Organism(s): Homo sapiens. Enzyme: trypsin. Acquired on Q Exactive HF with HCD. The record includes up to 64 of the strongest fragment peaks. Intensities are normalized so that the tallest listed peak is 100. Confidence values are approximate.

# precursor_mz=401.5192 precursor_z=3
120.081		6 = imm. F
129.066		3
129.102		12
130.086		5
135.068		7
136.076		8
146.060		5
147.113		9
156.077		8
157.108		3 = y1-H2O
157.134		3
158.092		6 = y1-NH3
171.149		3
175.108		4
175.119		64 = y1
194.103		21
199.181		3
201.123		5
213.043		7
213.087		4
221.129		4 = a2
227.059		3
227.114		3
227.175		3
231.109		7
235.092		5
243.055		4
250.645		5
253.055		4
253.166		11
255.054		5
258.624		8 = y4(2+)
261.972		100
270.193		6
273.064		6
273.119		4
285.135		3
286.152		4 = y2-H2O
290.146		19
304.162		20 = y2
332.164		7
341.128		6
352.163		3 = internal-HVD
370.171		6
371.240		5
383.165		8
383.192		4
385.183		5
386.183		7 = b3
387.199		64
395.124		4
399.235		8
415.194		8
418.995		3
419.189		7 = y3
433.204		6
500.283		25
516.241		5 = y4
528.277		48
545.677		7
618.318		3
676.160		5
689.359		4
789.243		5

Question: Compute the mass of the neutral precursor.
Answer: 1201.536 Da, which is the difference m/z − 1.00728 multiplied by 3.

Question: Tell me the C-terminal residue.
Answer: R, that is, arginine.

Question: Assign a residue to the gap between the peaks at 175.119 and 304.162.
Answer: The residue mass of glutamate (E) is 129.043, which matches the gap of 129.043.

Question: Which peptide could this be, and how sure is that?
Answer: TFHVDSPDER
Probability correct: 98%
Other contenders: nothing close